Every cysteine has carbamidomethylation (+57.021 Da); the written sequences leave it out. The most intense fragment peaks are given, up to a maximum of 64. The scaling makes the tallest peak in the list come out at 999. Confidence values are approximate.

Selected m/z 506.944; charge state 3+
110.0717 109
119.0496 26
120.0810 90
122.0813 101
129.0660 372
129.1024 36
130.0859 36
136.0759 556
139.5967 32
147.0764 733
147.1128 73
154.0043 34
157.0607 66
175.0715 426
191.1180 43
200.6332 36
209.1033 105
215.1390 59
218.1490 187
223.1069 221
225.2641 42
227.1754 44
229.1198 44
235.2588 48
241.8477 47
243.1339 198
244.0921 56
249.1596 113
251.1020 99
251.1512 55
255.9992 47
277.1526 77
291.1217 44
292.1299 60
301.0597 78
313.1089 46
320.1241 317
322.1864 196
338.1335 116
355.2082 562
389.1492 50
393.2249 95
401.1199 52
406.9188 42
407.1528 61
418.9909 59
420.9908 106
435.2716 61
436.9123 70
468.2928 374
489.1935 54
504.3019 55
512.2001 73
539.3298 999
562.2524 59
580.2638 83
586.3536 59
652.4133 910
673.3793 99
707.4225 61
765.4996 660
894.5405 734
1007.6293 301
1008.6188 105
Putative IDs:
1) SSSSYLELLALHAK 99%
Theoretical neutral mass: 1517.8090 Da
Intensity explained: 80%
Bonds covered: 10 of 13
Organism: Homo sapiens
Peak annotations:
147.11,y1
218.15,y2
355.21,y3
468.29,y4
539.33,y5
652.41,y6
765.50,y7
894.54,y8
1007.63,y9
175.07,b2
512.20,b5
129.10,y1-H2O
130.09,y1-NH3
157.06,b2-H2O
244.09,b3-H2O
147.08,a2
209.10,int HA
215.14,int LE-CO
223.11,int SY-CO
227.18,int LL
243.13,int LE
249.16,int YL-CO
251.10,int SY
251.15,int LH
277.15,int YL
320.12,int SSY-H2O
322.19,int ALH
338.13,int SSY
393.22,int ALHA
435.27,int LALH
110.07,imm. H
136.08,imm. Y

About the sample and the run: The specimen is from Homo sapiens. Ions fragmented via HCD.